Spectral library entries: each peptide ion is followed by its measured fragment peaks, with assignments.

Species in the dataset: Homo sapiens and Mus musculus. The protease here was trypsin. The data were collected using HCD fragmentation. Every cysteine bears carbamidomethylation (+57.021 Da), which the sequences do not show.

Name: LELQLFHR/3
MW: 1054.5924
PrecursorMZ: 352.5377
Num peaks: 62
110.071 13 imm. H
112.560 2
120.081 26 imm. F
129.066 4
129.102 5
131.117 24
141.066 4
152.107 3
155.094 2
156.593 7 y2(2+)
157.106 3 y1-H2O
158.093 4 y1-NH3
170.117 6
175.119 53 y1
189.727 2
197.128 41
197.341 2
214.155 7 internal LQ-CO
215.139 100 a2
215.165 5
225.123 24 b2-H2O
230.127 7 y3(2+)
242.149 38 internal LQ
243.132 24 b2
252.147 4
285.136 3 internal FH
286.668 2 y4(2+)
294.168 3 y2-H2O
295.152 7 y2-NH3
312.178 43 y2
341.692 29
341.740 3
342.185 42 y5-NH3(2+)
344.199 3
350.698 9 y5(2+)
356.217 5 b3
371.192 9 internal ELQ
389.722 11
390.218 5
398.216 3 internal LFH
407.241 13 y6(2+)
421.244 4
442.220 7 y3-NH3
454.245 5
459.246 67 y3
462.757 8 y7-H2O(2+)
467.260 2
471.760 3 y7(2+)
484.276 3 b4
555.304 9 y4-NH3
572.329 99 y4
574.345 3
590.352 3
603.322 5
623.317 2
666.342 4
682.370 6
683.363 26 y5-NH3
700.389 64 y5
702.383 4
711.347 4
813.483 3
Est. probability: 99%